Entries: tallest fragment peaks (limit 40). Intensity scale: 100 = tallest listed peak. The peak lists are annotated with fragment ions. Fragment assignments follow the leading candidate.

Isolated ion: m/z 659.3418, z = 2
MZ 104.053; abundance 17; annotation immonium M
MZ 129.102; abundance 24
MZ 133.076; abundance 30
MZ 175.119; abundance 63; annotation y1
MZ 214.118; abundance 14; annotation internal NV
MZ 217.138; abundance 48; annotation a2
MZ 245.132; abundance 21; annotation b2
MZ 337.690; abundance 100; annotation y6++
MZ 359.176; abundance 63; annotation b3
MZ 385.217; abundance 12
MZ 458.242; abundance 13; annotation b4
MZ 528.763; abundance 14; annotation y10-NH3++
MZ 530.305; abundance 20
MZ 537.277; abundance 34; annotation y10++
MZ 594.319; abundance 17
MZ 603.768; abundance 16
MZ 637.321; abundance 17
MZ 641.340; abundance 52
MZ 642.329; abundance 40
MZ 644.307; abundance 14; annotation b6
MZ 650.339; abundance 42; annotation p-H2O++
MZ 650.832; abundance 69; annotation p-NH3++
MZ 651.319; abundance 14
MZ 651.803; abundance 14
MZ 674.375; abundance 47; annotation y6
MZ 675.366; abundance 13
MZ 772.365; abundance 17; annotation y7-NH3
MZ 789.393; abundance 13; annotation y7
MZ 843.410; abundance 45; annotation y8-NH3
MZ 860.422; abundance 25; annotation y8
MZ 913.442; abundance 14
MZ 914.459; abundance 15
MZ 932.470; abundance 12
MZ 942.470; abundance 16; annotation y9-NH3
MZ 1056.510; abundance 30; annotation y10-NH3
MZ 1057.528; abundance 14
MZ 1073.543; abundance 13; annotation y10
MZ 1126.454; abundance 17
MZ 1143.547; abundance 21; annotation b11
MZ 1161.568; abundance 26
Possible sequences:
- MLNVADNTGARR | 99%
Elemental formula: C52H92N20O18S

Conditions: Organism of origin: Desulfofundulus sp. TPOSR. Recorded for this sample: strain: TPOSR (DSM 110707); genome: GCF_011393055.1; material: cells; treatment: lactate (20 mM) as electron donor; time: mid-exponential phase. Proteolysis was carried out with trypsin. Recorded with HCD fragmentation (instrument: Orbitrap Exploris 480).